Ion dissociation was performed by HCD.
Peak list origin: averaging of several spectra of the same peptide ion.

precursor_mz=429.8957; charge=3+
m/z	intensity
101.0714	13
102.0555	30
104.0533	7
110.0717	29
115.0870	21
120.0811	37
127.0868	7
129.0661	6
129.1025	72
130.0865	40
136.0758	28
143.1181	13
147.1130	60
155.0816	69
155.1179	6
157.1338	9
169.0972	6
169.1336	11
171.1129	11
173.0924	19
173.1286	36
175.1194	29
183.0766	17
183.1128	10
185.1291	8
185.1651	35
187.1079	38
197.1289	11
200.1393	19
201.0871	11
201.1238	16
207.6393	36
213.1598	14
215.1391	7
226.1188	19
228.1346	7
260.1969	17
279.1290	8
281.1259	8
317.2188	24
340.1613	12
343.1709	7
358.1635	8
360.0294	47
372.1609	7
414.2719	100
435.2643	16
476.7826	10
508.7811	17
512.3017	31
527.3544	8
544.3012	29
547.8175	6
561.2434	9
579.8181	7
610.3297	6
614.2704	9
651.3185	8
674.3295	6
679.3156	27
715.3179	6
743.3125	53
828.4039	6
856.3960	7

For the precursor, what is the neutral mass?
1286.665 Da, i.e. (m/z − 1.00728) × 3.

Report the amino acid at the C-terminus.
Lysine, i.e. K.

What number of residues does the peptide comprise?
Residue count: 12.

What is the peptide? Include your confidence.
EAAM[+15.9949]RGEIPGLK (prob. 0.99)

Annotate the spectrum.
y4 at 414.27, y1-H2O at 129.10, y1 at 147.11, b7-H2O at 743.31, y1-NH3 at 130.09, y4++ at 207.64, y10-CH4SO++ at 512.30, a1 at 102.06, y10++ at 544.30, y3 at 317.22, a2 at 173.09, b2-H2O at 183.08, y2 at 260.20, y9++ at 508.78, y8++ at 435.26, b2 at 201.09, y9-CH4SO++ at 476.78, b6-H2O at 614.27, b5-H2O++ at 279.13, y5 at 527.35, y11++ at 579.82, internal RGE at 343.17, b7-H2O++ at 372.16, Imm-M at 104.05, b8-H2O at 856.40, y11-CH4SO++ at 547.82

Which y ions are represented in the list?
y1, y2, y3, y4, y5, y8, y9, y10 and y11.

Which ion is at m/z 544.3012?
What appears at m/z 544.3012 is y10++, namely the last 10 residues (AMRGEIPGLK), charge 2+.